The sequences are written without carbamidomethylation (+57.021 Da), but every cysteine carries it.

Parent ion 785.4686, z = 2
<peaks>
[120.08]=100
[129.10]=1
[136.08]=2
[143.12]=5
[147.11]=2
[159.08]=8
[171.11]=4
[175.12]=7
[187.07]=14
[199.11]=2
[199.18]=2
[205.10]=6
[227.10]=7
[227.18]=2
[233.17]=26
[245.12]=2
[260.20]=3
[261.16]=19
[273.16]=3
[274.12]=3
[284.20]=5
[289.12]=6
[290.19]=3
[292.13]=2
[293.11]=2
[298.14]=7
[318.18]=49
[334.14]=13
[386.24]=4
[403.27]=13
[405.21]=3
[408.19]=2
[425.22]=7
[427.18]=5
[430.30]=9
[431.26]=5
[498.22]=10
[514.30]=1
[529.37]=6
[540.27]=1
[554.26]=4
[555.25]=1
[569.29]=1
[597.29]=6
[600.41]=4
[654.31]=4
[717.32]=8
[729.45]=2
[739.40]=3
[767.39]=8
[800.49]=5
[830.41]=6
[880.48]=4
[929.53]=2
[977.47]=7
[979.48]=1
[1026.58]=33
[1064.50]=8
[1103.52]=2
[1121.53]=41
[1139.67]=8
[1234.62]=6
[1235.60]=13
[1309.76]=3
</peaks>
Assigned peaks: 147.11 = y1 +K, 260.20 = y2 +I, 430.30 = y4 +GL, 529.37 = y5 +V, 600.41 = y6 +A, 729.45 = y7 +E, 800.49 = y8 +A, 929.53 = y9 +E, 1026.58 = y10 +P, 1139.67 = y11 +L, 1309.76 = y13 +GI, 261.16 = b2 +IF, 318.18 = b3 +G, 431.26 = b4 +I, 129.10 = y1-H2O, 233.17 = a2, 290.19 = a3, 403.27 = a4, 143.12 = int GI-CO, 171.11 = int GI, 199.11 = int PE-CO, 199.18 = int IL-CO, 205.10 = int FG, 227.10 = int PE, 227.18 = int IL, 284.20 = int GIL, 298.14 = int PEA, 427.18 = int PEAE, 498.22 = int PEAEA, 597.29 = int PEAEAV, 120.08 = Imm-F
Putative peptide: IFGILPEAEAVGLIK (near certain, 99%)
Mods: none; Calculated mass: 1568.9178 Da; Cleavages seen: 12 of 14; Protein: Pyruvate ferredoxin/flavodoxin oxidoreductase (TPE_0803, S6A867); Residues whose order the peaks leave open: I1-F2, G12-L13
Likely co-fragmented peptide: DAFLGSFLYEYSR, 2+, precursor 784.38. Ions: 175.12 = y1, 187.07 = b2, 334.14 = b3, 425.22 = y3, 554.26 = y4, 717.32 = y5, 830.41 = y6, 977.47 = y7, 1064.50 = y8, 1121.53 = y9

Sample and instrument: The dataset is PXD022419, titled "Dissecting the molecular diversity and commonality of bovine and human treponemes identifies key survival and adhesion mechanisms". Sample conditions: organism: Treponema pedis; material: cell pellet. Enzyme used for proteolysis: trypsin. Run on Q Exactive.